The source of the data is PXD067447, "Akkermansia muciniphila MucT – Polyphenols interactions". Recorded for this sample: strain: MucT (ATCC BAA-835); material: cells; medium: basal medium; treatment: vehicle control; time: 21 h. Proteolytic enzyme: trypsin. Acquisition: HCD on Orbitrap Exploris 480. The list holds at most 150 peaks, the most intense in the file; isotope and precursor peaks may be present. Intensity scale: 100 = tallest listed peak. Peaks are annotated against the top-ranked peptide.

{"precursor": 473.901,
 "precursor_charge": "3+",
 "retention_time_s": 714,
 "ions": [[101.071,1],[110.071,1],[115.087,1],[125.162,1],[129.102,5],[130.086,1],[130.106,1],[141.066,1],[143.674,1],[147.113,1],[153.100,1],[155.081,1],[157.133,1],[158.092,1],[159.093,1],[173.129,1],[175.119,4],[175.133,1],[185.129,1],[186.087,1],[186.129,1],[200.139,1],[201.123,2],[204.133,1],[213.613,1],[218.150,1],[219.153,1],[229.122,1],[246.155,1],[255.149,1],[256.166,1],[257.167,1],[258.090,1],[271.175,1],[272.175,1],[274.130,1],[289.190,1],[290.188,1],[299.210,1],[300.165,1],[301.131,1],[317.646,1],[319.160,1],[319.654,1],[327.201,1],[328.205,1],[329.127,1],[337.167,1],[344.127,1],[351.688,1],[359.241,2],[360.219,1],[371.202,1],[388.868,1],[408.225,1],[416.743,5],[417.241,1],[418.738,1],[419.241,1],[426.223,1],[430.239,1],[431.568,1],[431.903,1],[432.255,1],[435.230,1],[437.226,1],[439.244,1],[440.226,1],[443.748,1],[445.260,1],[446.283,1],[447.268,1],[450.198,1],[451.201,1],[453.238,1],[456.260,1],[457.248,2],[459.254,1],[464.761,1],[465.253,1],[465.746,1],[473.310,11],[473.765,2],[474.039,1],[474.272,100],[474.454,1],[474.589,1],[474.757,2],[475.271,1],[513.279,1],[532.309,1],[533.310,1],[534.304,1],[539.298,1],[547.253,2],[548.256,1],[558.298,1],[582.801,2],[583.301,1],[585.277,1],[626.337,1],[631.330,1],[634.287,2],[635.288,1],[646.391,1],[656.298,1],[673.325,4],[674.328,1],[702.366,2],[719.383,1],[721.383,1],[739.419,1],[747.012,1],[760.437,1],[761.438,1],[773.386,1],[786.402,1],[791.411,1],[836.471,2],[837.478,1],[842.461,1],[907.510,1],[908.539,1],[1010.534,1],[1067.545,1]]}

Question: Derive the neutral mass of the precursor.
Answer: Taking the proton mass 1.00728 off the m/z and then multiplying by 3 gives 1418.681 Da.

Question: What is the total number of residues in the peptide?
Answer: The peptide has 13 residues.

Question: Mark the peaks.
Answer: 147.113: y1, 204.133: y2, 319.160: y3, 450.198: y4, 547.253: y5, 274.130: y5 2+, 634.287: y6, 317.646: y6 2+, 430.239: b4, 558.298: b5, 673.325: b6, 337.167: b6 2+, 786.402: b7, 437.226: b8 2+, 129.102: y1-H2O, 130.086: y1-NH3, 656.298: b6-NH3, 101.071: imm Q, 130.106: y1-H2O isotope, 451.201: y4 isotope, 548.256: y5 isotope, 635.288: y6 isotope, 674.328: b6 isotope

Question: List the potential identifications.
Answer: TRTAQDISPMDGK (confident, 99%)
Probable co-eluting peptide: GAKPGCAPLSIHGGR (3+), giving 175.119: y1, 585.277: b7, 626.337: y6, 739.419: y7, 836.471: y8, 907.510: y9, 1067.545: y11